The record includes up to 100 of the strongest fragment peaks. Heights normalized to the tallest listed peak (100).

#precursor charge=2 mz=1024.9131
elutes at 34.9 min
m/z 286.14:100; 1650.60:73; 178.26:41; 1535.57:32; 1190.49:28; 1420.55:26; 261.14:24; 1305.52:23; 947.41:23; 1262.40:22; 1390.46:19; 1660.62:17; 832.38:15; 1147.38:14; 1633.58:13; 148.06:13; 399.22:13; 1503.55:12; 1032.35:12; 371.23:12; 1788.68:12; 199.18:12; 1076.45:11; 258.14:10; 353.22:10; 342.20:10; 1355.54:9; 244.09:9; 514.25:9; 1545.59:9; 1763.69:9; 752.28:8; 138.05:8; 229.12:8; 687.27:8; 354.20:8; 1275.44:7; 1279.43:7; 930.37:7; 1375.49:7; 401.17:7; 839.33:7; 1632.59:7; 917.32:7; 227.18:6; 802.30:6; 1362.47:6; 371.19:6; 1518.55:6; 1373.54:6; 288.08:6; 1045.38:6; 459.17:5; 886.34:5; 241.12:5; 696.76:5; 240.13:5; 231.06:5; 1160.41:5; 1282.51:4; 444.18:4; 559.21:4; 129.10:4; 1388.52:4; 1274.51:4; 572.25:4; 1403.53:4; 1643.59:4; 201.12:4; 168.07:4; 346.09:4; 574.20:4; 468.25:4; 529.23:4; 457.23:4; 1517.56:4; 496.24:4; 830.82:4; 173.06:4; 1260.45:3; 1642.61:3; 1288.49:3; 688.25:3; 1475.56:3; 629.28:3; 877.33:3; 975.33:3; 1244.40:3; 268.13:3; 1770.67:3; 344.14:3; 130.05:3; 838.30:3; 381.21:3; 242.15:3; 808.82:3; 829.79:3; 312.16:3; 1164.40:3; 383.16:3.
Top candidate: GDLLDDDDNEDRGDDQLE, high, 99%
Mods: none
Chemical formula: C79H121N23O41
Precursor mass error: +1.3 ppm
Intensity explained: 67%
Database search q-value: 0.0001
Source protein: Heterogeneous nuclear ribonucleoproteins C1/C2 (HNRNPC, P07910)
Taxon: Homo sapiens
Order taken from the database: G1-D2, G13-D14
Fragment assignments:
148.06	y1
261.14	y2
832.38	y7
947.41	y8
1076.45	y9
1190.49	y10
1305.52	y11
1420.55	y12
1535.57	y13
1650.60	y14
1763.69	y15
173.06	b2
286.14	b3
399.22	b4
514.25	b5
629.28	b6
1373.54	b12
687.27	b12^2+
1545.59	b14
1660.62	b15
830.82	b15^2+
1788.68	b16
130.05	y1-H2O
371.19	y3-H2O
1288.49	y11-NH3
1403.53	y12-NH3
1517.56	y13-H2O
1518.55	y13-NH3
1632.59	y14-H2O
1633.58	y14-NH3
268.13	b3-H2O
381.21	b4-H2O
496.24	b5-H2O
1355.54	b12-H2O
1642.61	b15-H2O
1643.59	b15-NH3
1770.67	b16-H2O
886.34	b16-NH3^2+
258.14	a3
371.23	a4
199.18	internal LL-CO
201.12	internal DL-CO
227.18	internal LL
229.12	internal DL
231.06	internal DD
242.15	internal QL
244.09	internal NE
288.08	internal GDD
342.20	internal DLL
344.14	internal LDD
346.09	internal DDD
444.18	internal DRGD
457.23	internal DLLD
459.17	internal LDDD

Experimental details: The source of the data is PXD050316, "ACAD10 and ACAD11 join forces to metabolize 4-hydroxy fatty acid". The sample was taken from Homo sapiens. Conditions of this sample: material: cell lysate affinity pull-down; extract: anti-HA pull-down. Digestion of the proteins employed Glu-C. Mass spectrometer: Orbitrap Fusion Lumos. Fragmentation method: HCD.